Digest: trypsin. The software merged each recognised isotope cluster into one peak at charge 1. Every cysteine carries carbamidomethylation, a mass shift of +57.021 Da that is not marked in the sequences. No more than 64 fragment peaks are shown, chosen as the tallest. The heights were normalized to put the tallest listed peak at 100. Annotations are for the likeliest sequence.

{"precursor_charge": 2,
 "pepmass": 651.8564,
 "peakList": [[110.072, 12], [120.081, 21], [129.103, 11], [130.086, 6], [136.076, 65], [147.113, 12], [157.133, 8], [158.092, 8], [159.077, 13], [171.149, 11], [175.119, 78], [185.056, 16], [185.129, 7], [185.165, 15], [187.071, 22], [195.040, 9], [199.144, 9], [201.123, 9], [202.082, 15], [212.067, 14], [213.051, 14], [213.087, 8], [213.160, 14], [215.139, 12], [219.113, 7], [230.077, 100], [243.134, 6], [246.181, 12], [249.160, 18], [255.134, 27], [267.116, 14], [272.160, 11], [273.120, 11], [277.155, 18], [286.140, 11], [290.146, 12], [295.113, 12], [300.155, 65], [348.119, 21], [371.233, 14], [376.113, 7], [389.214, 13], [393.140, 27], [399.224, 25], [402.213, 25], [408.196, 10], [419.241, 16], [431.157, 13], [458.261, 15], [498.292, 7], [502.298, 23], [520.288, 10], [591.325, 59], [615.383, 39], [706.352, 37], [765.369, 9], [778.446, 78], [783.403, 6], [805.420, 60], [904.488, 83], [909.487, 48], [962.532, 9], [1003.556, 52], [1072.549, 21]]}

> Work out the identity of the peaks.
y8 904.49 | y1 175.12 | b3 300.16 | y7 805.42 | y5 591.33 | y9 1003.56 | y6 706.35 | b4 399.22 | y3-NH3 402.21 | b2 187.07 | F immonium 120.08 | y3 419.24 | int(IV-CO) 185.17 | int(IV) 213.16 | a2 159.08 | a3 272.16 | int(VV-CO) 171.15 | int(VDA) 286.14 | y4 520.29 | int(VV) 199.14 | int(AI-CO) 157.13 | y1-NH3 158.09 | int(AI) 185.13 | b5 498.29

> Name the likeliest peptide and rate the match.
  N(deam)AIVVVDATPFR (confidence 0.98)

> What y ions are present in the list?
y1, y3, y4, y5, y6, y7, y8 and y9.